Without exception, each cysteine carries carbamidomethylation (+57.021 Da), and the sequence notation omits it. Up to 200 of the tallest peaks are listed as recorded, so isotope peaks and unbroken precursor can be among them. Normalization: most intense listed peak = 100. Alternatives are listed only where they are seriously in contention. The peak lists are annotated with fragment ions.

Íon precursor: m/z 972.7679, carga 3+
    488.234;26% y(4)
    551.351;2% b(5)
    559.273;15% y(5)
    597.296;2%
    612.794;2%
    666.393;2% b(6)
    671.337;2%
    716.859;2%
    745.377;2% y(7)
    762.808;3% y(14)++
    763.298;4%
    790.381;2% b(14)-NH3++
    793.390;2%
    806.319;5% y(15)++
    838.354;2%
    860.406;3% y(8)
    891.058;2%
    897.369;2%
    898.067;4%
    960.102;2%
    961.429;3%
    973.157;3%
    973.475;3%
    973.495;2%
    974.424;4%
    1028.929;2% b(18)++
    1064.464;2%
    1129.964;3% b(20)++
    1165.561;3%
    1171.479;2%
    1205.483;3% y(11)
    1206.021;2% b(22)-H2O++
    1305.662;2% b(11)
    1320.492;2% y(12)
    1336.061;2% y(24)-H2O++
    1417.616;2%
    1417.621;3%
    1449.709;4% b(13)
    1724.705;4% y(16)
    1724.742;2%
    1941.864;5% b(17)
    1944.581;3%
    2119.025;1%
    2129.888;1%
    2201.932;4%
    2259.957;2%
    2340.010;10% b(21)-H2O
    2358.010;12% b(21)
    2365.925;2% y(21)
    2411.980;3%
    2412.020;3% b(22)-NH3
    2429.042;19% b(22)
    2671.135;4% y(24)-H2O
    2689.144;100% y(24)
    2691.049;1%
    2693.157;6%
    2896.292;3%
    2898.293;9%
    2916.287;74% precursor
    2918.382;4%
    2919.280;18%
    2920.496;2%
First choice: NLPLIDEHEMLSGFDDDDDSVAPEDK
Confidence: 99%
Mods: none
Molecular formula: C123H186N30O50S
Precursor mass error: +5.6 ppm
Intensity explained: 73%
Source protein: Virion protein (A0A6M4B745)
Precursor neutral mass: 2915.282 Da
Stretches of unproven order: N1-L2, P3-I5, E7-M10, P23-K26

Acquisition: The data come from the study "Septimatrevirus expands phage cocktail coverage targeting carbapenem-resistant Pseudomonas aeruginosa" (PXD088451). Protease used: trypsin. The peptides were measured on timsTOF HT.